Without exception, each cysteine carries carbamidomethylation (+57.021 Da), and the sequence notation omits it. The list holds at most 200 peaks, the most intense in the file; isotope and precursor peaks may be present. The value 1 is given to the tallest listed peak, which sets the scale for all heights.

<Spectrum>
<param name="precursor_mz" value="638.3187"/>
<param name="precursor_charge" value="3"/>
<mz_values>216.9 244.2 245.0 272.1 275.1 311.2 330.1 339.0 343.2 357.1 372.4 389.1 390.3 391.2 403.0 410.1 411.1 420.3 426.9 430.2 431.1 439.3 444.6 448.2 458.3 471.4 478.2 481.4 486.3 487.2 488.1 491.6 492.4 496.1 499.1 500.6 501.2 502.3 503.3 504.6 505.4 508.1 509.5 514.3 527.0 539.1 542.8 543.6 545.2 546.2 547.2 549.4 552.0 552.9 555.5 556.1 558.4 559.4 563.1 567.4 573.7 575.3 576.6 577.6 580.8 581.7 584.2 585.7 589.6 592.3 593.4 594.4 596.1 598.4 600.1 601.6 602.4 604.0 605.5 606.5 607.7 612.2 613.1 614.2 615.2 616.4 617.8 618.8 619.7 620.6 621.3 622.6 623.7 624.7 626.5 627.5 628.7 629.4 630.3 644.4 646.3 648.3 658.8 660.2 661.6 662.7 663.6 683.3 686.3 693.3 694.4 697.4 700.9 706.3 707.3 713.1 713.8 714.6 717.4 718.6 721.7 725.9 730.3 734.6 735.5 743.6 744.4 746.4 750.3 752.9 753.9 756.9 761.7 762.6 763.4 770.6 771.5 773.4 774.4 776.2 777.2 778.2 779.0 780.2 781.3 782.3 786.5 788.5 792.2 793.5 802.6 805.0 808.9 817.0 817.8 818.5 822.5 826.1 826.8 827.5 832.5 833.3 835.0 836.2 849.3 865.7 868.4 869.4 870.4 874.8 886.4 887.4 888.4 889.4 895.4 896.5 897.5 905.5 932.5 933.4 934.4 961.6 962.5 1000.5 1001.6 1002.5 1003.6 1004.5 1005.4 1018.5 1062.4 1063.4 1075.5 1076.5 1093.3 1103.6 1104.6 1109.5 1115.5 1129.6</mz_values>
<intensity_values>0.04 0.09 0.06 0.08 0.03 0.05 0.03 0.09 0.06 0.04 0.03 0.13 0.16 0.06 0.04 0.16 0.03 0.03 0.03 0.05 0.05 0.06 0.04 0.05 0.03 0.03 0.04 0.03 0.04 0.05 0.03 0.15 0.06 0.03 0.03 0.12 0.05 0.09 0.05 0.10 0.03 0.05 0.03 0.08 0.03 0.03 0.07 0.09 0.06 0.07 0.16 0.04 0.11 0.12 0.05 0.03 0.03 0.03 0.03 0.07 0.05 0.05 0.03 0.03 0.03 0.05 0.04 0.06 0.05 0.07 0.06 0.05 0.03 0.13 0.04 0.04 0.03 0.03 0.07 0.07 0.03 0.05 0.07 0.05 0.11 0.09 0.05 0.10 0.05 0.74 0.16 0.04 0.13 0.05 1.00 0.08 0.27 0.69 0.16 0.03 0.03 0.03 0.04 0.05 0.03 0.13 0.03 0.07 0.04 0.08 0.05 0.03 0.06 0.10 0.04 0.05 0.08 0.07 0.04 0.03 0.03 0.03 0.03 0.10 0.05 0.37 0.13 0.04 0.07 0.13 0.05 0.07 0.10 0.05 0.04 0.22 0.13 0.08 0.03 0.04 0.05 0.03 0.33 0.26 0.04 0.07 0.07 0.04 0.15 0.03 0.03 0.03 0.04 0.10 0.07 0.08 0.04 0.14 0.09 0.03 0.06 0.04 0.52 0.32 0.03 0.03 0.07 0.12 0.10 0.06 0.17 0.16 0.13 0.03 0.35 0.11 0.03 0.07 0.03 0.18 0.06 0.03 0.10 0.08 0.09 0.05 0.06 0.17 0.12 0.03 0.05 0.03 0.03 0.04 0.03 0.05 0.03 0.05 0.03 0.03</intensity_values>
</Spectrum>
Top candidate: ENIAPHAATIDSTNSFPK
Probability: 99%
Runners-up: none found
PTMs: none; Chemical formula: C83H129N23O29; Calculated monoisotopic mass: 1911.9327 Da; Intensity explained: 20%; Bond coverage: 9 of 17; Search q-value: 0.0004; Protein: Isovaleryl-CoA dehydrogenase, mitochondrial (KP509_36G039900, A0A8T2QBU9); Residues: 55-72; Taxon: Ceratopteris richardii; Order not shown by the fragments: E1-I3, P5-H6, D11-S12, S15-K18
Ion assignments:
m/z 478.2: y4
m/z 592.3: y5
m/z 693.3: y6
m/z 895.4: y8
m/z 504.6: y9²⁺
m/z 1109.5: y10
m/z 626.5: y12²⁺
m/z 743.6: y14²⁺
m/z 779.0: y15²⁺
m/z 905.5: b9
m/z 1018.5: b10
m/z 752.9: b15-H2O²⁺
m/z 244.2: y2 or b2
m/z 835.0: y16²⁺ or b16²⁺
m/z 896.5: y8 isotope

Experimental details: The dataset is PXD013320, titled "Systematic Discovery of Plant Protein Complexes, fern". Sample organism: Ceratopteris richardii. Conditions of this sample: run type: fraction series; material: frond extract; extract: native extract, size exclusion chromatography. The proteins underwent trypsin digestion. Spectra from Orbitrap Fusion. Fragment tolerance: 0.5 m/z.